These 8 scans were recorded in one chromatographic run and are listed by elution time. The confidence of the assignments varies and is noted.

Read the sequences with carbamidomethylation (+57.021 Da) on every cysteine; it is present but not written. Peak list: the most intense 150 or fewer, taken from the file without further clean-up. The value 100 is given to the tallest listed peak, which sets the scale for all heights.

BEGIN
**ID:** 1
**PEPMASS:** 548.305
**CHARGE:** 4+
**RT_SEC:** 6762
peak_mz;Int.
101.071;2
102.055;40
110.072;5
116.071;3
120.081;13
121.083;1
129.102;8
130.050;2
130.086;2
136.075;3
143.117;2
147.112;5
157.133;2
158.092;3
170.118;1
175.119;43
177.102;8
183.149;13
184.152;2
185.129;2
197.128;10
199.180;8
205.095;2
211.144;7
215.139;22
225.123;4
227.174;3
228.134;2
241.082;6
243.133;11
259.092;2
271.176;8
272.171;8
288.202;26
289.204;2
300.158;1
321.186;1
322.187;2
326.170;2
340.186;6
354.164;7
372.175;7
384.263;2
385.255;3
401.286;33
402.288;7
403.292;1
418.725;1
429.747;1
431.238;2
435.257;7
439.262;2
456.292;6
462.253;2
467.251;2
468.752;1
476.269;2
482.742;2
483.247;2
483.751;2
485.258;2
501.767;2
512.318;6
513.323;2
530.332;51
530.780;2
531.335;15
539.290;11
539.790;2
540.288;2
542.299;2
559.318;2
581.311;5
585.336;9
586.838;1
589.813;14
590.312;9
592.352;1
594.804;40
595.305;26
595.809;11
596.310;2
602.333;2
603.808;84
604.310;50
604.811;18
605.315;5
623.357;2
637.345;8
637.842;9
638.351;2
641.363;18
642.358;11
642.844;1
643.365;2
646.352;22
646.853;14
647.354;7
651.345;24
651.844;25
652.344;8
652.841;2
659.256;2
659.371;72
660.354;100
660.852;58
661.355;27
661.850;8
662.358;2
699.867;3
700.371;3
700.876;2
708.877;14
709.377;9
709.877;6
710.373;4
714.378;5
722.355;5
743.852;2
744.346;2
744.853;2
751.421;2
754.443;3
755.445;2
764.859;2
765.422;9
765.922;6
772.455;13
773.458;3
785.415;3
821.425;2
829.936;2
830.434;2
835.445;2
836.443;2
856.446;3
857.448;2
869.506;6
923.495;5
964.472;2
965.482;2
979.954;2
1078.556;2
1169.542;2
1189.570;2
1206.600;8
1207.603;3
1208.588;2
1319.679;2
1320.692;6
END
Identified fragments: 175.119 is y1, 288.202 is y2, 401.286 is y3, 530.332 is y4, 659.371 is y5, 772.455 is y6, 869.506 is y7, 435.257 is y7(2+), 243.133 is b2, 372.175 is b3, 485.258 is b4, 754.443 is b6, 539.290 is b9(2+), 1206.600 is b10, 603.808 is b10(2+), 1319.679 is b11, 660.354 is b11(2+), 708.877 is b12(2+), 765.422 is b13(2+), 829.936 is b14(2+), 158.092 is y1-17, 271.176 is y2-17, 384.263 is y3-17, 512.318 is y4-18, 641.363 is y5-18, 321.186 is y5-18(2+), 225.123 is b2-18, 354.164 is b3-18, 467.251 is b4-18, 501.767 is b8-18(2+), 530.780 is b9-17(2+), 1189.570 is b10-17, 594.804 is b10-18(2+), 651.345 is b11-18(2+), 651.844 is b11-17(2+), 699.867 is b12-18(2+), 821.425 is b14-17(2+), 102.055 is a1, 215.139 is a2, 183.149 is internal LP-28, 199.180 is internal LL-28, 211.144 is internal LP, 227.174 is internal LL, 241.082 is internal EE-18, 259.092 is internal EE, 340.186 is internal ELP, 110.072 is immonium H, 184.152 is internal LP-28+i, 289.204 is y2+i, 402.288 is y3+i, 403.292 is y3+2i, 513.323 is y4-18+i, 531.335 is y4+i, 539.790 is b9(2+)+i, 540.288 is b9(2+)+2i, 595.305 is b10-18(2+)+i, 595.809 is b10-18(2+)+2i, 596.310 is b10-18(2+)+3i, 604.310 is b10(2+)+i, 604.811 is b10(2+)+2i, 605.315 is b10(2+)+3i, 652.344 is b11-17(2+)+i, 652.841 is b11-17(2+)+2i, 660.852 is b11(2+)+i, 661.355 is b11(2+)+2i, 700.371 is b12-18(2+)+i, 700.876 is b12-18(2+)+2i, 709.377 is b12(2+)+i, 709.877 is b12(2+)+2i, 710.373 is b12(2+)+3i, 755.445 is b6+i, 765.922 is b13(2+)+i, 773.458 is y6+i, 830.434 is b14(2+)+i, 1207.603 is b10+i, 1320.692 is b11+i
Possible identities:
  EIELLRHEGELPLEELLR with an M+2 precursor (prob. 99%)
Mods: none; Calculated monoisotopic mass: 2187.1899 Da; Bond coverage: 13 of 17; Order taken from the database: E1-I2, L5-R6, H7-G9

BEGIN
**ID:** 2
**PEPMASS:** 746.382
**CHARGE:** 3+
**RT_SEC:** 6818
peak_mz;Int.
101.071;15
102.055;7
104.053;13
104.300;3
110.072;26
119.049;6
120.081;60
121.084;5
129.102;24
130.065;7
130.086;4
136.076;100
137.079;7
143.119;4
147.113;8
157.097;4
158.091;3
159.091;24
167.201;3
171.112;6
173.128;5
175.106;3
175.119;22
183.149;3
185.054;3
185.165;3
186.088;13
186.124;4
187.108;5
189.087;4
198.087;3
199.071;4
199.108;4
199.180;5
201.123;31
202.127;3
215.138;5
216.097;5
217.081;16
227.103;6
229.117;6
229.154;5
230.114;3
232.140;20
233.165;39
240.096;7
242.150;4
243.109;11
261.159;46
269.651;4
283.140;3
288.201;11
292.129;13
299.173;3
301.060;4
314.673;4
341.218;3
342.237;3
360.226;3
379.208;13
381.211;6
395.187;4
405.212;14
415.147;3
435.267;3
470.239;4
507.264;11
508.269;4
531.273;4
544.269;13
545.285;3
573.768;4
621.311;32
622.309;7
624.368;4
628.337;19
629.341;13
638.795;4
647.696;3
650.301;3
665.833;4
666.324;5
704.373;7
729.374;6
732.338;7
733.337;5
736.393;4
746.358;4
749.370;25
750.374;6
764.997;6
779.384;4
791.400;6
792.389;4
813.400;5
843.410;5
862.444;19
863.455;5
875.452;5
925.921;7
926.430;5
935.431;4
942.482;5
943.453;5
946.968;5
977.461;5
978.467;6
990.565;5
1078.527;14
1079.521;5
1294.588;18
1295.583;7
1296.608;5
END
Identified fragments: 175.119 is y1, 232.140 is y2, 379.208 is y3, 507.264 is y4, 621.311 is y5, 749.370 is y6, 862.444 is y7, 977.461 is y8, 1078.527 is y9, 1294.588 is y11, 261.159 is b2, 360.226 is b3, 158.091 is y1-17, 732.338 is y6-17, 638.795 is y11-18(2+), 233.165 is a2, 243.109 is internal GQG, 101.071 is immonium Q, 102.055 is immonium E, 120.081 is immonium F, 121.084 is immonium F+i, 508.269 is y4+i, 733.337 is y6-17+i, 750.374 is y6+i, 863.455 is y7+i, 978.467 is y8+i, 1295.583 is y11+i
Possible identities:
  LFVGGLGQGISETDLQNQFGR with an M+1 precursor (prob. 98%)
Mods: none; Calculated monoisotopic mass: 2235.1284 Da; Bond coverage: 12 of 20; Order taken from the database: L1-F2, G4-I10, S11-E12

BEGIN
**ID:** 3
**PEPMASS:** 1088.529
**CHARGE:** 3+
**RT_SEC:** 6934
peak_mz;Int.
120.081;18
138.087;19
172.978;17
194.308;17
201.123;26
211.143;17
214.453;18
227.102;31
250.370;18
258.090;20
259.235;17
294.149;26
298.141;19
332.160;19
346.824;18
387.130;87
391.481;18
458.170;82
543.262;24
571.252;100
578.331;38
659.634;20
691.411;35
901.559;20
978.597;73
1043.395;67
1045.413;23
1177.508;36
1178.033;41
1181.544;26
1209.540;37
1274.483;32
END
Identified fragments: 1043.395 is y8, 1274.483 is y11, 578.331 is b5, 691.411 is b6, 901.559 is b8
Possible identities:
  LHDLVLPLVM[+15.9949]SVQQGEVLGSSPYNSSCCR with an M+2 precursor (prob. 60%)
  something unlisted (prob. 40%)

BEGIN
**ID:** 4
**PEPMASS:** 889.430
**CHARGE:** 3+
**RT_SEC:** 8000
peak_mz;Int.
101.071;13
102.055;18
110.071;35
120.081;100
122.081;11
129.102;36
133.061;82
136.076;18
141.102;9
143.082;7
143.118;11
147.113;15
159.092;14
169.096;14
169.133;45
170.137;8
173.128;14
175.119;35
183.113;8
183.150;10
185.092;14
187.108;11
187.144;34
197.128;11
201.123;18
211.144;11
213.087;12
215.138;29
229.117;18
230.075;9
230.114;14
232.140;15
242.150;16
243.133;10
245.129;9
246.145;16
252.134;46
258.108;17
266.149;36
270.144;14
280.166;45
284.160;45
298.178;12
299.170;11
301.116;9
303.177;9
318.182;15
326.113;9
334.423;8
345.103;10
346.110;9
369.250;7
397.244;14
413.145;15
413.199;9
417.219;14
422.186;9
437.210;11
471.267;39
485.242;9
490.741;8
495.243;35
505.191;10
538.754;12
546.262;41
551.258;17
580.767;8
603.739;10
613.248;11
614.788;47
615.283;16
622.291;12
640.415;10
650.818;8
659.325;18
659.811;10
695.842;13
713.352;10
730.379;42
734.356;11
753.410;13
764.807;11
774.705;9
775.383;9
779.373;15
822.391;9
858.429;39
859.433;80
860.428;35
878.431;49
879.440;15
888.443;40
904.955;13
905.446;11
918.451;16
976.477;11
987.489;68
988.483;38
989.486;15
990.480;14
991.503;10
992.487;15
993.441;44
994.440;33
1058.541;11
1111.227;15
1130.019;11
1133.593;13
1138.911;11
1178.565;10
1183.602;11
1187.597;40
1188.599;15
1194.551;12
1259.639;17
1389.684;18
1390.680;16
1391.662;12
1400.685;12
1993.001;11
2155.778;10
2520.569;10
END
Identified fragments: 175.119 is y1, 232.140 is y2, 303.177 is y3, 417.219 is y4, 546.262 is y5, 730.379 is y7, 859.433 is y8, 987.489 is y9, 1187.597 is y11, 185.092 is b2, 284.160 is b3, 397.244 is b4, 918.451 is b9, 713.352 is y7-17, 485.242 is y9-18(2+), 266.149 is b3-18, 369.250 is a4, 230.114 is internal SAA, 101.071 is immonium Q, 102.055 is immonium E, 988.483 is y9+i, 989.486 is y9+2i, 1188.599 is y11+i
Possible identities:
  PSVLGSM[+15.9949]MVASTSAAASLQEALENAGR with an M+2 precursor (prob. 50%)
  PSVLGSMM[+15.9949]VASTSAAASLQEALENAGR with an M+2 precursor (prob. 40%)
Localization is not certain.

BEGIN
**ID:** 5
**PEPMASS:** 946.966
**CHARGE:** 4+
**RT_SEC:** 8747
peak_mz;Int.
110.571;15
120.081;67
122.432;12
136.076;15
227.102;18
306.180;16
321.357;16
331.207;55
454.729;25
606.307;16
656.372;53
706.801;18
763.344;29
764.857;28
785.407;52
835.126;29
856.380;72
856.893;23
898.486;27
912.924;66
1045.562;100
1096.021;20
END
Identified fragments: 331.207 is y3, 656.372 is y6, 785.407 is y7, 898.486 is y8, 1045.562 is y9, 706.801 is b12(2+), 763.344 is b13(2+), 856.380 is b14(2+), 912.924 is b15(2+), 227.102 is internal PE, 120.081 is immonium F
Possible identities:
  TDDDRWGHVVCALWIPEVGFAN[+0.9840]TVFIEPIDGVR (prob. 45%)
  TDDDRWGHVVCALWIPEVGFANTVFIEPIDGVR with an M+1 precursor (prob. 45%)
Either deamidation, or the instrument picked a heavier isotope.

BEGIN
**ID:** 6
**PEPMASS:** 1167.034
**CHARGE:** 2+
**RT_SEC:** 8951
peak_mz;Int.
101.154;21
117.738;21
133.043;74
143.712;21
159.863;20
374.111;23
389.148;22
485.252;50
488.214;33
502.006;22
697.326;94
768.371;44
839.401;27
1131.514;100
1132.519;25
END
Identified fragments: 485.252 is y3, 697.326 is y5, 768.371 is y6, 839.401 is y7, 1131.514 is y9, 389.148 is b3, 488.214 is b4, 133.043 is immonium C(cam), 1132.519 is y9+i
Possible identities:
  DLCVVDAEWLYEAAPDYFR with an M+1 precursor (prob. 90%)
Mods: only the fixed ones; Calculated monoisotopic mass: 2331.0518 Da; Bond coverage: 7 of 18; Order taken from the database: D1-C3, V5-L10, Y11-E12, P15-D16, Y17-R19

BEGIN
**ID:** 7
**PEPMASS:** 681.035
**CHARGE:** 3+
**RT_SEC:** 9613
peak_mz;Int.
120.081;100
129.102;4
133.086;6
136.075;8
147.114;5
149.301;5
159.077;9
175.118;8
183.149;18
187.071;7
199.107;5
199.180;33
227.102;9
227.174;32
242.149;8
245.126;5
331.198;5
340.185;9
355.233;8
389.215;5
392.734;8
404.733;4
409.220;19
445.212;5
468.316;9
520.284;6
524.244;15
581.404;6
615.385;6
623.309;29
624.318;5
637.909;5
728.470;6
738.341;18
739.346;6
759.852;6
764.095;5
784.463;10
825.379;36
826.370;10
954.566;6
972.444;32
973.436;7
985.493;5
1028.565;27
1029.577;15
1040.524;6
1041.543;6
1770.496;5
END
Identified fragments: 175.118 is y1, 409.220 is y3, 524.244 is y4, 623.309 is y5, 738.341 is y6, 825.379 is y7, 972.444 is y8, 227.174 is b2, 468.316 is b4, 581.404 is b5, 728.470 is b6, 954.566 is b8, 245.126 is y2-17, 199.180 is a2, 199.107 is internal PE-28, 227.102 is internal PE, 242.149 is internal LQ, 340.185 is internal PEL, 355.233 is internal LLQ, 389.215 is internal QLF, 120.081 is immonium F, 624.318 is y5+i, 739.346 is y6+i
Possible identities:
  LLLQLFPELFSDVDFSR with an M+2 precursor (prob. 99%)
Mods: none; Calculated monoisotopic mass: 2038.0775 Da; Bond coverage: 12 of 16; Order taken from the database: L3-Q4, P7-E8, F15-S16

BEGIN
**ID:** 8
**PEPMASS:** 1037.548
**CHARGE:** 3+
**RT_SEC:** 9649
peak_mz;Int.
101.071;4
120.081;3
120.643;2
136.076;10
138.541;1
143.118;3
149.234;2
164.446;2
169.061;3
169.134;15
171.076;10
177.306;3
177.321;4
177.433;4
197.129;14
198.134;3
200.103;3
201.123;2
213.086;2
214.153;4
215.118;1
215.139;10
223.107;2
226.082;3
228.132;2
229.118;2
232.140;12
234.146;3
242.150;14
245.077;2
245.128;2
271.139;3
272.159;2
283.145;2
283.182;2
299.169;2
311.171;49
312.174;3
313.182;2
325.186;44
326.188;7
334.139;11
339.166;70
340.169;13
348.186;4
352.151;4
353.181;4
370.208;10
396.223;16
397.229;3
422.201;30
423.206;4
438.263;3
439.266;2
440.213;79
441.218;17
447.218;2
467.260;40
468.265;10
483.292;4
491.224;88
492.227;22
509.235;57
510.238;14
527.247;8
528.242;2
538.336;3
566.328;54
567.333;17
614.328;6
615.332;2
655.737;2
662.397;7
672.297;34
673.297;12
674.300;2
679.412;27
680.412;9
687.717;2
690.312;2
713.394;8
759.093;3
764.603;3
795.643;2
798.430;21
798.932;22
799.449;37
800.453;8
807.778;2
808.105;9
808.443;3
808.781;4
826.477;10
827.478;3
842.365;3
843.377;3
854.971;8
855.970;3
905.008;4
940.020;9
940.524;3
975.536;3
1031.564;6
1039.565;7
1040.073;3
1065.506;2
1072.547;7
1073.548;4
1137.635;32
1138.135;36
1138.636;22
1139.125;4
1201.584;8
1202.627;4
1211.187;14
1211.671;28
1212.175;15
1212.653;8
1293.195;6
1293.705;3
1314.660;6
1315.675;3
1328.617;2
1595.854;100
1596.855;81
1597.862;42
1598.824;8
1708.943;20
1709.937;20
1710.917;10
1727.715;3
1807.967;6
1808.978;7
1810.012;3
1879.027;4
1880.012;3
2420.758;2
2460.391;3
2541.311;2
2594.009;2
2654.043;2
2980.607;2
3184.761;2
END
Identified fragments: 232.140 is y2, 662.397 is y6, 799.449 is y7, 1072.547 is y10, 1201.584 is y11, 1314.660 is y12, 1595.854 is y15, 798.430 is y15(2+), 1708.943 is y16, 854.971 is y16(2+), 1879.027 is y18, 940.020 is y18(2+), 975.536 is y19(2+), 1039.565 is y20(2+), 1137.635 is y22(2+), 1211.187 is y23(2+), 169.061 is b2, 226.082 is b3, 339.166 is b4, 440.213 is b5, 527.247 is b6, 690.312 is b7, 422.201 is b5-18, 509.235 is b6-18, 672.297 is b7-18, 311.171 is a4, 1031.564 is precursor-18(3+), 169.134 is internal PV-28, 197.129 is internal PV, 200.103 is internal QA, 215.139 is internal IT, 228.132 is internal VQ, 242.150 is internal AAV, 245.128 is internal FP, 271.139 is internal QAA, 272.159 is internal GIT, 299.169 is internal VQA, 325.186 is internal PVQ, 334.139 is internal TSY-18, 352.151 is internal TSY, 370.208 is internal VQAA, 396.223 is internal PVQA, 467.260 is internal PVQAA, 566.328 is internal PVQAAV, 101.071 is immonium Q, 120.081 is immonium F, 136.076 is immonium Y, 198.134 is internal PV+i, 312.174 is a4+i, 326.188 is internal PVQ+i, 340.169 is b4+i, 397.229 is internal PVQA+i, 423.206 is b5-18+i, 441.218 is b5+i, 468.265 is internal PVQAA+i, 510.238 is b6-18+i, 567.333 is internal PVQAAV+i, 673.297 is b7-18+i, 674.300 is b7-18+2i, 798.932 is y15(2+)+i, 800.453 is y7+i, 940.524 is y18(2+)+i, 1040.073 is y20(2+)+i, 1073.548 is y10+i, 1138.135 is y22(2+)+i, 1138.636 is y22(2+)+2i, 1596.855 is y15+i, 1597.862 is y15+2i, 1709.937 is y16+i
Possible identities:
  AN[-17.0265]GITSYFPVQAAVIPALLESADHGFLIGR (prob. 70%)
  something unlisted (prob. 30%)

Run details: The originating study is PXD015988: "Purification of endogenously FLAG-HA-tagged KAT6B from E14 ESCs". Sample species: Mus musculus. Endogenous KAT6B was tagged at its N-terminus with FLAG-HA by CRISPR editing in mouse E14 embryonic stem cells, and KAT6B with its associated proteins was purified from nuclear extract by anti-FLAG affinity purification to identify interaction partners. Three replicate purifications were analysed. Nuclear extract, anti-FLAG bead pull-down, 3xFLAG peptide elution, SDS-PAGE, in-gel trypsin digestion, StageTip cleanup; nanoLC on 50 cm EASY-Spray column, Orbitrap Fusion Lumos DDA with HCD and ion trap MS2. Conditions of this sample: strain: E14 embryonic stem cells; material: nuclear extract; genotype: endogenous N-terminal FLAG-HA-tagged Kat6b; treatment: FLAG affinity purification, bait KAT6B; extract: anti-FLAG pull-down eluate, in-gel trypsin digest. The enzyme used for digestion was trypsin. Fragmentation was carried out by HCD, with Orbitrap Fusion Lumos as the instrument.